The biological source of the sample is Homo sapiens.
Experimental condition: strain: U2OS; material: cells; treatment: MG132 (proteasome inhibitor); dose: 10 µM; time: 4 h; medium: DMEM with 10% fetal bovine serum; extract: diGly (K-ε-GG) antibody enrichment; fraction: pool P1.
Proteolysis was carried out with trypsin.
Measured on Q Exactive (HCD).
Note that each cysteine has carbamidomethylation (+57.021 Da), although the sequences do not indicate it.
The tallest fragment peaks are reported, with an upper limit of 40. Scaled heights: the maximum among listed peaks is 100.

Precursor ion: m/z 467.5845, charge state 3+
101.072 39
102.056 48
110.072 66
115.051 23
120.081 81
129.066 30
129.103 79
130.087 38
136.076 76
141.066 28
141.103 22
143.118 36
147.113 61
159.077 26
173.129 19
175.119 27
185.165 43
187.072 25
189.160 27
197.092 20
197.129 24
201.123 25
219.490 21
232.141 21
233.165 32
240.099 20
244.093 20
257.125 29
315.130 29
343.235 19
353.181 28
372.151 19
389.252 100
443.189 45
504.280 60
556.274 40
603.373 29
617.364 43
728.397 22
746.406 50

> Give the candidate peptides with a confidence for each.
ADQQLVEIDK[GG]K
Confidence: very strong

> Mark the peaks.
389.25 -> y2, 129.10 -> y1-H2O, 147.11 -> y1, 504.28 -> y3, 746.41 -> y5, 102.06 -> imm(E), 443.19 -> b4, 617.36 -> y4, 556.27 -> b5, 101.07 -> imm(Q), 130.09 -> y1-NH3, 315.13 -> b3, 159.08 -> a2, 187.07 -> b2, 728.40 -> y5-H2O, 372.15 -> int DQQ

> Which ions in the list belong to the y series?
y1, y2, y3, y4 and y5.

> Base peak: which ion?
m/z 389.252: y2, the last 2 residues (KK), charge 1+.

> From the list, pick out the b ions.
b2, b3, b4 and b5.